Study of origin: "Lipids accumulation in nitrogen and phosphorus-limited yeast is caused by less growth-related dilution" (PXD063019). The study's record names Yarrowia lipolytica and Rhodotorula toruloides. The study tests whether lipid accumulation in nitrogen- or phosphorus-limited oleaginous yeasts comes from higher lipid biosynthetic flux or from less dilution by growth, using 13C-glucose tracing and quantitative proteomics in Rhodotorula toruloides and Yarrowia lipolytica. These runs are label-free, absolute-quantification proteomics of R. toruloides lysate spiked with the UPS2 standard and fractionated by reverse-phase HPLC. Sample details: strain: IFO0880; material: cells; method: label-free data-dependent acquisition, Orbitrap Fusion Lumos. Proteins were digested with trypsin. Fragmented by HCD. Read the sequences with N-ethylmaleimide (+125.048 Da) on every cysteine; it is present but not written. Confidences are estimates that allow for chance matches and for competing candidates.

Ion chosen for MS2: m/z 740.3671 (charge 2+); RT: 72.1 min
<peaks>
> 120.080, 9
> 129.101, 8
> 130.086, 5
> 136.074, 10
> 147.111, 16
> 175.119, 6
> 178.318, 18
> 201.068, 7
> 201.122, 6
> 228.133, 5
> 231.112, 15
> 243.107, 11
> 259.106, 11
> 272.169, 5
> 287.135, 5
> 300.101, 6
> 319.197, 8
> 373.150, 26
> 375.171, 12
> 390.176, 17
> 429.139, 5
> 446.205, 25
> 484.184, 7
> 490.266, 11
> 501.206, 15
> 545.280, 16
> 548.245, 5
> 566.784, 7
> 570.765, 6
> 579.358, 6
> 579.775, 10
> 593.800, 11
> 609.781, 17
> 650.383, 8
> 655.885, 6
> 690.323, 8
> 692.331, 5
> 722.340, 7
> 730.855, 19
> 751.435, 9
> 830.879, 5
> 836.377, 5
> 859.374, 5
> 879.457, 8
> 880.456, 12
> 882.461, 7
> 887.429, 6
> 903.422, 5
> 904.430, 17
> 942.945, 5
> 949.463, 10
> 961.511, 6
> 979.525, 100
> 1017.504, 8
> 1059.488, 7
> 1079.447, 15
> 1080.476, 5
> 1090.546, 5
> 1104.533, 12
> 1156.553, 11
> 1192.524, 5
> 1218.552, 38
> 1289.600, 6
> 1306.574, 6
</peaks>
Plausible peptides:
- (-18.01)-EFNQPMTAFLTAK	moderate
Precursor neutral mass: 1478.720 Da
Ion assignments:
m/z 147.11: y(1)
m/z 319.20: y(3)
m/z 579.36: y(5)
m/z 650.38: y(6)
m/z 751.44: y(7)
m/z 882.46: y(8)
m/z 979.53: y(9)
m/z 490.27: y(9)++
m/z 259.11: b(2)
m/z 373.15: b(3)
m/z 501.21: b(4)
m/z 129.10: y(1)-H2O
m/z 130.09: y(1)-NH3
m/z 201.12: y(2)-NH3
m/z 961.51: y(9)-H2O
m/z 1090.55: y(10)-NH3
m/z 484.18: b(4)-NH3
m/z 231.11: a(2)
m/z 390.18: internal FNQ
m/z 120.08: imm(F)